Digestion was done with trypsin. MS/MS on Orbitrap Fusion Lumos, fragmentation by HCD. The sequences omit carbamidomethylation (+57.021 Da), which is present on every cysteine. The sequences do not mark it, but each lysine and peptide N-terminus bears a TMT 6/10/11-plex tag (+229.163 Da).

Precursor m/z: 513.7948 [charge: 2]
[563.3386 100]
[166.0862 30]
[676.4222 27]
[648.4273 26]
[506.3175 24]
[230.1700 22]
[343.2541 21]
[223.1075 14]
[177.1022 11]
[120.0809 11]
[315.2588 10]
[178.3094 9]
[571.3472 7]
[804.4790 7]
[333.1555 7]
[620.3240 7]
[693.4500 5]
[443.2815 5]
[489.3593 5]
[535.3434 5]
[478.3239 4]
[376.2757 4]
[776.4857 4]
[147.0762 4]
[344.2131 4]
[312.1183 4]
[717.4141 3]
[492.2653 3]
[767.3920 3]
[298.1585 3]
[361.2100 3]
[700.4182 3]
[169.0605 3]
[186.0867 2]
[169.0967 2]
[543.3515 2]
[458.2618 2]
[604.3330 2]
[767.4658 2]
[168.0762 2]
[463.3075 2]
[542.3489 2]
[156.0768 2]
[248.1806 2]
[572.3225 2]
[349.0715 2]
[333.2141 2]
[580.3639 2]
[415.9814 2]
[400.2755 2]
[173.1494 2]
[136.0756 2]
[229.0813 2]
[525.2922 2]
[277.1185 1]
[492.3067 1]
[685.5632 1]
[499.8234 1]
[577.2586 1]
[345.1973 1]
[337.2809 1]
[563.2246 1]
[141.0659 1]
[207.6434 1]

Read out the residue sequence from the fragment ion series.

A neutral mass of 1025.575 Da follows from the precursor at m/z 513.7948 with charge 2+.

b series, reading in from the N-terminus, initial value a proton (1.007):
b1 343.2541: +342.2468 = L/I with the terminal +229.16
b2 506.3175: +163.0634 = Y
b3 563.3386: +57.0211 = G
b4 676.4222: +113.0836 = L/I
b5 804.4790: +128.0568 = Q
Spacing between the final b ion and MH+ minus water: 204.09 = tentatively F + G, order unknown

Combined: LYGLQ<204.09>. These steps give only the mass of each gap. Each L may be isoleucine.

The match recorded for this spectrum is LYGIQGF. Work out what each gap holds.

GF weighs 204.090, for the gap of 204.09.
The whole peptide comes to 1025.575 Da, against 1025.575 measured.

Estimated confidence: firm
Ions assigned:
F immonium	120.08
Y immonium	136.08
y1+	166.09
internal QG	186.09
y2+	223.11
tag ion	230.17
a1+	315.26
y3-H2O+	333.16
b1+	343.25
a2+	478.32
b2+	506.32
a3+	535.34
b3+	563.34
a4+	648.43
b4+	676.42
a5+	776.49
b5+	804.48